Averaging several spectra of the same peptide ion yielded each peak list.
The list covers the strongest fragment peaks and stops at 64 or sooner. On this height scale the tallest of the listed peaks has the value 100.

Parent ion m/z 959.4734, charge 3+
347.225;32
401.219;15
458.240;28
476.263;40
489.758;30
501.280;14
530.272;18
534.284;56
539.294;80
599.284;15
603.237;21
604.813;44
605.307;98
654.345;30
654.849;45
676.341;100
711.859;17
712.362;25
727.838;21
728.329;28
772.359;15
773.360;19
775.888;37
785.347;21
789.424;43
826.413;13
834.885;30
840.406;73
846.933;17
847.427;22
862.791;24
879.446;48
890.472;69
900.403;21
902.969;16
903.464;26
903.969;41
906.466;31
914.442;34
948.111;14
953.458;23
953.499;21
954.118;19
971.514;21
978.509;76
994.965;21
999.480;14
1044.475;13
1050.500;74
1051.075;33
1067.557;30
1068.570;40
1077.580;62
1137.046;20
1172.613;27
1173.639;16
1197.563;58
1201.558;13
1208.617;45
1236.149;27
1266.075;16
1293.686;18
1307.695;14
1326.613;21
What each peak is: y(3) +SLK at 347.23; y(4) +E at 476.26; y(5) +E at 605.31; y(6) +A at 676.34; y(7) +L at 789.42; y(8) +T at 890.47; y(9) +C(cam) at 1050.50; y(10) +F at 1197.56; y(10)^2 at 599.28; y(11) +E at 1326.61; y(12)^2 +Q at 727.84; y(13)^2 +D at 785.35; y(14)^2 +V at 834.89; y(15)^2 +M at 900.40; y(17)^2 +VV at 999.48; b(8) at 879.45; b(9) +V at 978.51; b(9)^2 at 489.76; b(10) +V at 1077.58; b(10)^2 at 539.29; b(11) +M at 1208.62; b(11)^2 at 604.81; b(12) +V at 1307.70; b(12)^2 at 654.35; b(13)^2 +D at 711.86; b(14)^2 +Q at 775.89; b(15)^2 +E at 840.41; b(18)^2 +FC(cam)T at 1044.48; p-H2O^3 at 953.46; b(12)^2 iso1 at 654.85; b(13)^2 iso1 at 712.36; y(12)^2 iso1 at 728.33
Call: LLEHSVAEVVMVDQEFC(cam)TLAEESLK
Estimated probability: 0.99
Elemental formula: C125H202N30O43S2; Theoretical neutral mass: 2875.3983 Da; Share of listed intensity explained: 64%; Residues the ladder does not order: L1-E8, S23-K25

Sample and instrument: Derived from Zea mays. MS2 fragmentation method: CID.